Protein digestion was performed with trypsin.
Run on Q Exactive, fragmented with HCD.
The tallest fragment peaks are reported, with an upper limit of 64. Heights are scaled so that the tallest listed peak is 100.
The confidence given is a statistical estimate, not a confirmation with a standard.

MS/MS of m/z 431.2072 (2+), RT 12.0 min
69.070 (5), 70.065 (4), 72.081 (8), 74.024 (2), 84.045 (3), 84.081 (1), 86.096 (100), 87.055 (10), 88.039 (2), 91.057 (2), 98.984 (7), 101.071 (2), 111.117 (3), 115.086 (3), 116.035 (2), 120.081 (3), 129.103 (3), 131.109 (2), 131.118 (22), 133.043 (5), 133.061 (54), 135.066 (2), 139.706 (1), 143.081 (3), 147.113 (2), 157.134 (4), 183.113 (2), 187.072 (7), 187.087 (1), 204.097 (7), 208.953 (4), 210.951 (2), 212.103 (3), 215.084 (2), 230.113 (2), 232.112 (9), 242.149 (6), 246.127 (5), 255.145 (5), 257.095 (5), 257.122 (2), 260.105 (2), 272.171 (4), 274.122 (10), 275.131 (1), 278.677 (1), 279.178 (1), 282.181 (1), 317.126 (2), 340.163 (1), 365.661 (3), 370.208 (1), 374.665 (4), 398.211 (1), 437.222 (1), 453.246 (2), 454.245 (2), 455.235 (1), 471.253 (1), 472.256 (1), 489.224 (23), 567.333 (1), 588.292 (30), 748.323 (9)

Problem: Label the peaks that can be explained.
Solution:
y2 +PR	272.171
y4 +C[Carbamidomethyl]G	489.224
y5 +V	588.292
y6 +C[Carbamidomethyl]	748.323
y6++	374.665
b2 +IC[Carbamidomethyl]	274.122
y2-NH3	255.145
a2	246.127
internal-C[Carbamidomethyl]V-CO	232.112
internal-C[Carbamidomethyl]V	260.105
internal-VC[Carbamidomethyl]G	317.126
imm P	70.065
imm V	72.081
imm L/I	86.096
imm C(cam)	133.043

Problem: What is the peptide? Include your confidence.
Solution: IC[Carbamidomethyl]VC[Carbamidomethyl]GPR (probable)

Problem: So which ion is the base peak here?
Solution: The ion imm L/I accounts for m/z 86.096: the immonium ion of leucine or isoleucine.